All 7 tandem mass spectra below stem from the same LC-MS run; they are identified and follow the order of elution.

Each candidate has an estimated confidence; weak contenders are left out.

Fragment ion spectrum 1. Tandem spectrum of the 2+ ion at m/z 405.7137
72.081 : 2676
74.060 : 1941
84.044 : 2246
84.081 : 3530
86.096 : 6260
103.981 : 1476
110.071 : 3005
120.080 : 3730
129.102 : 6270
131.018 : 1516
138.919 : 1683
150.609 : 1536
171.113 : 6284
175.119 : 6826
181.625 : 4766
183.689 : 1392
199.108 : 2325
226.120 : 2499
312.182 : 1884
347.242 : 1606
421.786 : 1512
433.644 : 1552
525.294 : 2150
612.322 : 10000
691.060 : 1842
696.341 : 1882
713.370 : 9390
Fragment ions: 175.119: y1, 312.182: y2, 525.294: y4, 612.322: y5, 713.370: y6, 199.108: b2, 696.341: y6-NH3, 171.113: a2, 72.081: immonium V, 74.060: immonium T, 110.071: immonium H
Top hit: PTSNVHR 0.99
Modifications: none
Theoretical neutral mass: 809.4144 Da
Specificity: one end was not made by the enzyme
Order not shown by the fragments: N4-V5

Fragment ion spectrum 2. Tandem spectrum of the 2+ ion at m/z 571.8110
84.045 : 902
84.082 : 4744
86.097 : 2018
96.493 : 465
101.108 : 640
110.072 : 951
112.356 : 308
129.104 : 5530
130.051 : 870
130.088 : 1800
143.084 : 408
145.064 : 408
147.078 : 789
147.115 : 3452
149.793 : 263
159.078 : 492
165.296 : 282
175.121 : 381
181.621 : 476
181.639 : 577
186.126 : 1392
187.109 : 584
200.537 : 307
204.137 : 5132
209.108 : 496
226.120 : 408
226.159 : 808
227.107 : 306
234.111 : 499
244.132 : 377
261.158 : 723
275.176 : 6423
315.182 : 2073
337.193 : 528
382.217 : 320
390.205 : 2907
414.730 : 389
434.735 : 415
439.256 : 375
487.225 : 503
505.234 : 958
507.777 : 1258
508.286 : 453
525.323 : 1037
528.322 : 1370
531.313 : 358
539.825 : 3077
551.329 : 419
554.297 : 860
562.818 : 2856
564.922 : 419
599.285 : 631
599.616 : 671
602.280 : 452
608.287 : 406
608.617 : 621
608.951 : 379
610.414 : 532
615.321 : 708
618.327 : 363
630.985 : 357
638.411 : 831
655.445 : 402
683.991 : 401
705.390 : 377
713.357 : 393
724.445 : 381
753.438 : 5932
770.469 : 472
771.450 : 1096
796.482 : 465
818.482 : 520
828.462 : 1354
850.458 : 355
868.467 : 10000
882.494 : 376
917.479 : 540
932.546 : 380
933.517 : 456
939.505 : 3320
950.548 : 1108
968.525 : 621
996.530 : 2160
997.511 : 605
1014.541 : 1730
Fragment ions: 147.115: y1, 204.137: y2, 275.176: y3, 390.205: y4, 505.234: y5, 828.462: y8, 414.730: y8²⁺, 159.078: b2, 315.182: b3, 525.323: b5, 638.411: b6, 753.438: b7, 868.467: b8, 434.735: b8²⁺, 939.505: b9, 996.530: b10, 129.104: y1-H2O, 130.088: y1-NH3, 186.126: y2-H2O, 187.109: y2-NH3, 487.225: y5-H2O, 850.458: b8-H2O, 610.414: a6, 968.525: a10, 562.818: precursor-H2O²⁺, 84.082: immonium K-NH3, 86.097: immonium L/I, 101.108: immonium K
Top hit: ASRPLLDN(deam)AGK 0.99
Modifications: deamidation on N8
Theoretical neutral mass: 1141.6091 Da
Order not shown by the fragments: A1-S2, P4-L5

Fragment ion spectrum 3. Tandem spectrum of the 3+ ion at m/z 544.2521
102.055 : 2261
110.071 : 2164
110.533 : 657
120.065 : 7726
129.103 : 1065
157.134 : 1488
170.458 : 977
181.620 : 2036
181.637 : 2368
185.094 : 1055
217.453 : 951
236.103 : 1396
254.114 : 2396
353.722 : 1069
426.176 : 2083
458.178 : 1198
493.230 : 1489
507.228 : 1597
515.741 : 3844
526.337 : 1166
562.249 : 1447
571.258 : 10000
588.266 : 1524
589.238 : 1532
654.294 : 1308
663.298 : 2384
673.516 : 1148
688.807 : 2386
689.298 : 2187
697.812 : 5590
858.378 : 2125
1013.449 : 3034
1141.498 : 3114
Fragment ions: 120.065: y1, 426.176: b4, 589.238: b5, 1013.449: b9, 507.228: b9²⁺, 1141.498: b10, 571.258: b10²⁺, 663.298: b12²⁺, 102.055: y1-H2O, 858.378: b8-H2O, 562.249: b10-H2O²⁺, 654.294: b12-H2O²⁺, 697.812: b13-H2O²⁺, 185.094: internal-PS, 110.071: immonium H
Top hit: SNSHYTSVHQPSSVT 0.90
Modifications: none
Theoretical neutral mass: 1629.7383 Da
Specificity: one end was not made by the enzyme
Order not shown by the fragments: S1-H4, T6-H9, P11-S12, S13-V14

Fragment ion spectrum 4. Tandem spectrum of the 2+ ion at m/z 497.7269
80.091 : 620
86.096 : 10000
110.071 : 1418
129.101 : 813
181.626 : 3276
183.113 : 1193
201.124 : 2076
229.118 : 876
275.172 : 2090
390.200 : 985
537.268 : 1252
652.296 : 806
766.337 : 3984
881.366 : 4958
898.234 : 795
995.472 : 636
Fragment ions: 275.172: y3, 390.200: y4, 537.268: y5, 652.296: y6, 766.337: y8, 881.366: y9, 229.118: b2, 129.101: y1-H2O, 201.124: a2, 86.096: immonium L/I
Top hit: IDGGDFDGAK 0.99
Modifications: none
Theoretical neutral mass: 993.4403 Da
Specificity: one end was not made by the enzyme
Order not shown by the fragments: G8-K10

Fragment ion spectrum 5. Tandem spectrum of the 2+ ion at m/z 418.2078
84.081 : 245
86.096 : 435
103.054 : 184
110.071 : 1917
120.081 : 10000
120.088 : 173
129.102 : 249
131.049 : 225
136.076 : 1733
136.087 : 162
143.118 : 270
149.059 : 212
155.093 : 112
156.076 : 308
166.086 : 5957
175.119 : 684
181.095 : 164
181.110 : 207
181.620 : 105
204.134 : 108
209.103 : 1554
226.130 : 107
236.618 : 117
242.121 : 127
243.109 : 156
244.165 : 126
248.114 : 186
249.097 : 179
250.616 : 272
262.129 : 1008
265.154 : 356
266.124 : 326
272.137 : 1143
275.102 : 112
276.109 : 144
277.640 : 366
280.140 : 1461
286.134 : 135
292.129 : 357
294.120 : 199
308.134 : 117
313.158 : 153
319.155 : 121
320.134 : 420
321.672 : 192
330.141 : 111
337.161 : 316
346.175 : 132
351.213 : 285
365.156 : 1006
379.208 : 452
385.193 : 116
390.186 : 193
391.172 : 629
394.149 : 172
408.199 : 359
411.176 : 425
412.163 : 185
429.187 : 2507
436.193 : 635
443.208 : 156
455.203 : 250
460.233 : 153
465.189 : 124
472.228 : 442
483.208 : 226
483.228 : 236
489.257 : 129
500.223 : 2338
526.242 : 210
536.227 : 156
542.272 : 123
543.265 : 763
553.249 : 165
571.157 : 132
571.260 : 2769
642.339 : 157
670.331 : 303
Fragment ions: 166.086: y1, 265.154: y2, 292.129: b2, 429.187: b3, 500.223: b4, 250.616: b4²⁺, 571.260: b5, 286.134: b5²⁺, 670.331: b6, 275.102: b2-NH3, 411.176: b3-H2O, 412.163: b3-NH3, 553.249: b5-H2O, 472.228: a4, 543.265: a5, 642.339: a6, 181.110: internal-HA-CO, 209.103: internal-HA, 266.124: internal-QH, 280.140: internal-HAA, 337.161: internal-QHA, 379.208: internal-HAAV, 408.199: internal-QHAA, 110.071: immonium H, 120.081: immonium F, 136.076: immonium Y
Top hit: YQHAAVF 0.85
Modifications: none
Theoretical neutral mass: 834.4024 Da
Specificity: one end was not made by the enzyme
Order not shown by the fragments: Y1-Q2

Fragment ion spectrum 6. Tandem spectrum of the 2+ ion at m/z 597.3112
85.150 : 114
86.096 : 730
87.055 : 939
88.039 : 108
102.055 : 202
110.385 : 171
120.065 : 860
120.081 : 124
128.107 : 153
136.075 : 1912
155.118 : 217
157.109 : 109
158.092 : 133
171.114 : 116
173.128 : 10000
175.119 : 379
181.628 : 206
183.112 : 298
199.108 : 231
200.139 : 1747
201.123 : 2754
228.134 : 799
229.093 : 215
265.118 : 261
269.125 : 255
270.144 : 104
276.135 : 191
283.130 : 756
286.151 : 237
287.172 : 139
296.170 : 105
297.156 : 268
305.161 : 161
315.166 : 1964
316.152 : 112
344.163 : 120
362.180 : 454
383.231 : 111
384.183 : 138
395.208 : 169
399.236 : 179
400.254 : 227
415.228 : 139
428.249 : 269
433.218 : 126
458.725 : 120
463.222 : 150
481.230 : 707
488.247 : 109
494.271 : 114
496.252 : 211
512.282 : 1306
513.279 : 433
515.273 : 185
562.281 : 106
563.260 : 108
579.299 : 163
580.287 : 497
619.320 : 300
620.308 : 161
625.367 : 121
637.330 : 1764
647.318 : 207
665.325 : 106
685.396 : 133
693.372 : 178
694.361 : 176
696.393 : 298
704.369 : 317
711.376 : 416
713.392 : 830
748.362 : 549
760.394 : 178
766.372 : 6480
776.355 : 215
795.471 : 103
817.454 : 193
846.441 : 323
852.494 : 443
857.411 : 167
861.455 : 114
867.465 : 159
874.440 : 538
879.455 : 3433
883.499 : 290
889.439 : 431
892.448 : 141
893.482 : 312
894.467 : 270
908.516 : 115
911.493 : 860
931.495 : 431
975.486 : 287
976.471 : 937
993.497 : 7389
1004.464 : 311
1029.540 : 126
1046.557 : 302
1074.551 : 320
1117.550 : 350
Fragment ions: 120.065: y1, 283.130: y2, 481.230: y4, 637.330: y5, 766.372: y6, 879.455: y7, 993.497: y8, 201.123: b2, 315.166: b3, 428.249: b4, 713.392: b6, 911.493: b8, 1074.551: b9, 102.055: y1-H2O, 265.118: y2-H2O, 463.222: y4-H2O, 619.320: y5-H2O, 620.308: y5-NH3, 748.362: y6-H2O, 975.486: y8-H2O, 976.471: y8-NH3, 488.247: y8-H2O²⁺, 183.112: b2-H2O, 297.156: b3-H2O, 893.482: b8-H2O, 894.467: b8-NH3, 173.128: a2, 287.172: a3, 400.254: a4, 685.396: a6, 883.499: a8, 1046.557: a9, 171.114: internal-PT-CO, 199.108: internal-PT, 200.139: internal-LN-CO, 228.134: internal-LN, 286.151: internal-ER, 399.236: internal-IER, 513.279: internal-NIER, 86.096: immonium L/I, 87.055: immonium N, 136.075: immonium Y
Top hit: SLNIERPTYT 0.99
Modifications: none
Theoretical neutral mass: 1192.6088 Da
Specificity: one end was not made by the enzyme
Order not shown by the fragments: S1-L2, P7-T8

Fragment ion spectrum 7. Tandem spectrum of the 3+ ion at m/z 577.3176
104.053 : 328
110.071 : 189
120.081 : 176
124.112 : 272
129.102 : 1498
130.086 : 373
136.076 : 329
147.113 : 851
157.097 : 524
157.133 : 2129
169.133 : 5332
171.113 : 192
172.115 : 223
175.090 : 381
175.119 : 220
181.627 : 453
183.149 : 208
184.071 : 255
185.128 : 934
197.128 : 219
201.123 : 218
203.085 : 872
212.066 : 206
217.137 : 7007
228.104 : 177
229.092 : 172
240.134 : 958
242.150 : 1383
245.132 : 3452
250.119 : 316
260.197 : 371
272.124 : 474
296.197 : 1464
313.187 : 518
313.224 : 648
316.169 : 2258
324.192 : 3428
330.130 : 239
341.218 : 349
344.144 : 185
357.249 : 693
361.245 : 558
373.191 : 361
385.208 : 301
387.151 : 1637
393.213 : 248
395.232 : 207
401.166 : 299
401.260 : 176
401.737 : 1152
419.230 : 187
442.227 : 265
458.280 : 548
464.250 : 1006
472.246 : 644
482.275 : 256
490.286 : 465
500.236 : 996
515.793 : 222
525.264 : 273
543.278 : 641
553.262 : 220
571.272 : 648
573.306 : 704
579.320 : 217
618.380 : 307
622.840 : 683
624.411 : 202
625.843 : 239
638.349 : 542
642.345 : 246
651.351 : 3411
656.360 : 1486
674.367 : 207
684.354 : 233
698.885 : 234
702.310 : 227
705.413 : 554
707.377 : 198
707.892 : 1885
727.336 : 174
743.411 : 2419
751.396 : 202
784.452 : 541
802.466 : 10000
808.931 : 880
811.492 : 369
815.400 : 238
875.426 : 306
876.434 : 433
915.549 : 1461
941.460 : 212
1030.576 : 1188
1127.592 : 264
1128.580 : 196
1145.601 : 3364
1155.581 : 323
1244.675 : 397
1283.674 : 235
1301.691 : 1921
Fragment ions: 147.113: y1, 260.197: y2, 361.245: y3, 490.286: y4, 618.380: y5, 705.413: y6, 802.466: y7, 401.737: y7²⁺, 915.549: y8, 458.280: y8²⁺, 1030.576: y9, 515.793: y9²⁺, 1145.601: y10, 573.306: y10²⁺, 1244.675: y11, 622.840: y11²⁺, 1301.691: y12, 651.351: y12²⁺, 707.892: y13²⁺, 743.411: y14²⁺, 808.931: y15²⁺, 245.132: b2, 316.169: b3, 815.400: b8, 129.102: y1-H2O, 130.086: y1-NH3, 784.452: y7-H2O, 1127.592: y10-H2O, 1128.580: y10-NH3, 1283.674: y12-H2O, 642.345: y12-H2O²⁺, 698.885: y13-H2O²⁺, 217.137: a2, 157.097: internal-GV, 157.133: internal-AI-CO, 171.113: internal-IG, 175.090: internal-MA-CO, 185.128: internal-AI, 203.085: internal-MA, 242.150: internal-AIG, 272.124: internal-GVD, 313.187: internal-PSK, 330.130: internal-VDD, 341.218: internal-AIGV, 344.144: internal-DDI, 373.191: internal-MAIG, 385.208: internal-IGVD, 387.151: internal-GVDD, 442.227: internal-PSKE, 543.278: internal-PSKET, 656.360: internal-PSKETL, 104.053: immonium M
Top hit: IMAIGVDDIPSKETLK 0.99
Modifications: none
Theoretical neutral mass: 1728.9332 Da
Specificity: one end was not made by the enzyme
Order not shown by the fragments: none

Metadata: Sample: Arabidopsis thaliana. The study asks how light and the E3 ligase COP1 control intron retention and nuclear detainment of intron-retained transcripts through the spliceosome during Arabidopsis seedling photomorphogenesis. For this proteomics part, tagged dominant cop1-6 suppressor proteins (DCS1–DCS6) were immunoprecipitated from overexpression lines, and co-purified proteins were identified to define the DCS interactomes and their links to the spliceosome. Immunoprecipitation of tagged DCS proteins, on-bead Lys-C/trypsin digestion, StageTip cleanup; Easy-nLC 1200 with a 35 cm C18 column, 75 min gradient; Orbitrap Eclipse DDA with HCD fragmentation and ion-trap MS2. Conditions of this sample: genotype: DCS3 overexpression (HA tag); treatment: immunoprecipitation bait DCS3 (HA tag). The digestion used trypsin. Tandem mass spectra were obtained by HCD.